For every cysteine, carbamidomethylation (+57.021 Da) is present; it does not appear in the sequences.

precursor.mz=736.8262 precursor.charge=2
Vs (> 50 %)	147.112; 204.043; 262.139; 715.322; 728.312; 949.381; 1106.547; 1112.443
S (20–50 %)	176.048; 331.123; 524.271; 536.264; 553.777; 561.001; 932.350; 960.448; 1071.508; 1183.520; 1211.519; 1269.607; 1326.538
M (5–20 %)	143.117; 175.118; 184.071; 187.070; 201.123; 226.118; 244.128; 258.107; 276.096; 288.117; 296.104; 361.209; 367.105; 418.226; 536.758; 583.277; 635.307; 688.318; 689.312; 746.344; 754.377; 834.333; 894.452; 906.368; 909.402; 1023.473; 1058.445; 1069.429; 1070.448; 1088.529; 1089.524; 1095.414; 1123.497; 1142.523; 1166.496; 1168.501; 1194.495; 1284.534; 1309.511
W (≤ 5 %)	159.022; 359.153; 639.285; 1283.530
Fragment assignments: 147.112 = y1 +K; 262.139 = y2 +D; 361.209 = y3 +V; 524.271 = y4 +Y; 1106.547 = y9; 553.777 = y9 2+; 1269.607 = y10 +Y; 635.307 = y10 2+; 204.043 = b1 +[Carbamyl]-C; 367.105 = b2 +Y; 949.381 = b7; 1112.443 = b8 +Y; 1211.519 = b9 +V; 1326.538 = b10 +D; 244.128 = y2-H2O; 1088.529 = y9-H2O; 1089.524 = y9-NH3; 932.350 = b7-NH3; 1095.414 = b8-NH3; 1194.495 = b9-NH3; 1309.511 = b10-NH3; 176.048 = a1; 1183.520 = a9; 728.312 = parent-NH3 2+; 583.277 = internal PDRVD; 746.344 = internal PDRVDY
Interpretation: [Carbamyl]-CYPDRVDYVDK (0.99)
Modifications: carbamylation on the N-terminus
Molecular formula: C63H93N17O22S
Precursor mass error: -1.6 ppm
Protein: Vacuolar protein sorting-associated protein 35 (VPS35, Q96QK1)
Residues: 361-371
Species: Homo sapiens
Observed mass: 1471.638 Da

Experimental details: Taxon: Homo sapiens. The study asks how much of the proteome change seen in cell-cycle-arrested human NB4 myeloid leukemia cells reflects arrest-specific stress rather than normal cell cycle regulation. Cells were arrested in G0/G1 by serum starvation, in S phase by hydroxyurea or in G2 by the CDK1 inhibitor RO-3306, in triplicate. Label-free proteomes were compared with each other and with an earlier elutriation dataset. The sample: strain: NB4; material: cells; medium: RPMI-1640; method: label-free nanoLC-MS/MS, Q Exactive, Top10 HCD. Digestion was done with trypsin. The fragmentation method was HCD.